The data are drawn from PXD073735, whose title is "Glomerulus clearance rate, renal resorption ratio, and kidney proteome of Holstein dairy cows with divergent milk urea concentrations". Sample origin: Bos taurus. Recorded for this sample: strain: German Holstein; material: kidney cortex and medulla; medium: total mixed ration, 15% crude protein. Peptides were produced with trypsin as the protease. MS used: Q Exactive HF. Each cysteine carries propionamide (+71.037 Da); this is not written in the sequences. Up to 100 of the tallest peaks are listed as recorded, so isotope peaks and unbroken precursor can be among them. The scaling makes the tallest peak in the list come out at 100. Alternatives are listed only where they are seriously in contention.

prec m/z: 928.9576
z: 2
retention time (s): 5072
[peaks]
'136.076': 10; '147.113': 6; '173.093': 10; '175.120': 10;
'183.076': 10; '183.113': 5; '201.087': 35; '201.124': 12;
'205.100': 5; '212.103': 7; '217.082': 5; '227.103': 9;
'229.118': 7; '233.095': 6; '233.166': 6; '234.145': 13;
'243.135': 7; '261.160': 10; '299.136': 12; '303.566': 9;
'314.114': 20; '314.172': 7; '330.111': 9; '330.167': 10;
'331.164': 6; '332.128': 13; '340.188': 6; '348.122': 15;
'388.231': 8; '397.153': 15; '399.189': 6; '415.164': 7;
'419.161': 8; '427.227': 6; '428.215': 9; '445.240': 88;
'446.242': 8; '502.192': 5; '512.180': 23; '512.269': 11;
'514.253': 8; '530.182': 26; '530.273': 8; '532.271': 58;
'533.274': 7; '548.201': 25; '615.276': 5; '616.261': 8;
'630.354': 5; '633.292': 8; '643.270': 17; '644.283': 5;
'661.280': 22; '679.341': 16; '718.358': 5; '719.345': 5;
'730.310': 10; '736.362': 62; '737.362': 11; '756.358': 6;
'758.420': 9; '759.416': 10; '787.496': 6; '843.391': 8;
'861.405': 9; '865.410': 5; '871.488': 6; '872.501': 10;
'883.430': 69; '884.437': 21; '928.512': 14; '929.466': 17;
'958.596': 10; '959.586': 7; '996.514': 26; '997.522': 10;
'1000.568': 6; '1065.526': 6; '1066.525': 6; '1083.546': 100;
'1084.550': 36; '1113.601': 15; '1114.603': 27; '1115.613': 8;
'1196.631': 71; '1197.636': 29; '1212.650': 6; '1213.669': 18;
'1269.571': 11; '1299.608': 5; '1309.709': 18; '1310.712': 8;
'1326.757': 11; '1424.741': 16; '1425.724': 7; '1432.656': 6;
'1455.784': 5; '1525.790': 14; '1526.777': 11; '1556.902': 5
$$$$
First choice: EAMTDIISLFGFSPNSK
Reliability: secure
Could also be: none in contention
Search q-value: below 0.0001
Protein match: Carnitine O-palmitoyltransferase 1, muscle isoform (CPT1A, A0A3Q1M507)
Protein positions: 756-772
Protein's organism: Bos taurus
Neutral mass: 1855.901 Da
Peak identities: 1083.546 y10, 445.240 y4, 1196.631 y11, 883.430 y8, 736.362 y7, 532.271 y5, 1084.550 y10 iso1, 201.087 b2, 1197.636 y11 iso1, 996.514 y9, 548.201 b5, 661.280 b6, 884.437 y8 iso1, 314.114 b3-H2O, 1309.709 y12, 643.270 b6-H2O, 679.341 y6, 1424.741 y13, 348.122 MTD internal, 1525.790 y14, 332.128 b3, 234.145 y2, 201.124 IS internal, 299.136 SPN internal, 737.362 y7 iso1, 330.167 TDI internal, 173.093 a2, 261.160 LF internal, 997.522 y9 iso1, 183.076 b2-H2O, 861.405 b8, 428.215 y4-NH3, 330.111 MTD-H2O internal, 1310.712 y12 iso1, 446.242 y4 iso1, 843.391 b8-H2O, 633.292 a6, 419.161 AMTD internal, 229.118 DI internal, 212.103 PN internal, 415.164 b4-H2O, 533.274 y5 iso1, 427.227 y4-H2O, 1066.525 y10-NH3, 756.358 b7-H2O, 147.113 y1, 233.095 MT internal, 233.166 LF-CO internal, 331.164 y3-NH3, 183.113 IS-H2O internal, 205.100 MT-CO internal, 718.358 y7-H2O, 217.082 TD internal